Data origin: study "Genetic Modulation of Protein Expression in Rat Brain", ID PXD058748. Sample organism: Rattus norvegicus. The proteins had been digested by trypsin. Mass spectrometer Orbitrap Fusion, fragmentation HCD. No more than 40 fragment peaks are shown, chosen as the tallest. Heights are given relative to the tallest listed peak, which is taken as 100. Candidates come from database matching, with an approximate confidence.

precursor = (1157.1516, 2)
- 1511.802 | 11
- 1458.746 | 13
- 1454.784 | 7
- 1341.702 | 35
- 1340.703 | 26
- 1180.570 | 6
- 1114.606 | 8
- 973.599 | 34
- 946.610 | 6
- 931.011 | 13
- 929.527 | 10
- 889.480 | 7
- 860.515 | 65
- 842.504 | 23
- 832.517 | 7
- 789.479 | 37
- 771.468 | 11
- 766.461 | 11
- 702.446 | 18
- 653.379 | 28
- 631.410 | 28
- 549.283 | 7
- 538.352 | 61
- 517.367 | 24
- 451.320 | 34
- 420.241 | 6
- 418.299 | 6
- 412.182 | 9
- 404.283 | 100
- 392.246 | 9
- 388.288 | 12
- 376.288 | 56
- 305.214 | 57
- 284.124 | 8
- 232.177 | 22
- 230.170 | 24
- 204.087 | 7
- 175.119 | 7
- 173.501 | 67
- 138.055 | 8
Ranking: {"[+304.2071]-VLNASAIPEGQYIDSK[+304.2071]": 0.99}
Elemental formula: C91[13C]14H171N21[15N]4O32
Theoretical neutral mass: 2312.2873 Da
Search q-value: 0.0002
Source protein: Myosin-2 (Myh2, G3V6E1)
Protein positions: 731-746
Stretches of unproven order: P8-E9, G10-Q11
Fragment annotation:
| m/z | ion |
|---|---|
| 404.283 | b1 |
| 860.515 | b6 |
| 538.352 | y2 |
| 305.214 | intact tag |
| 376.288 | a1 |
| 789.479 | b5 |
| 1341.702 | y9 iso1 |
| 451.320 | y1 |
| 973.599 | b7 |
| 653.379 | y3 |
| 631.410 | b3 |
| 1340.703 | y9 |
| 517.367 | b2 |
| 842.504 | b6-H2O |
| 702.446 | b4 |
| 771.468 | b5-H2O |
| 766.461 | y4 |
| 929.527 | y5 |
| 412.182 | internal-PEGQ |
| 1114.606 | y7 |
| 284.124 | internal-PEG |
| 832.517 | a6 |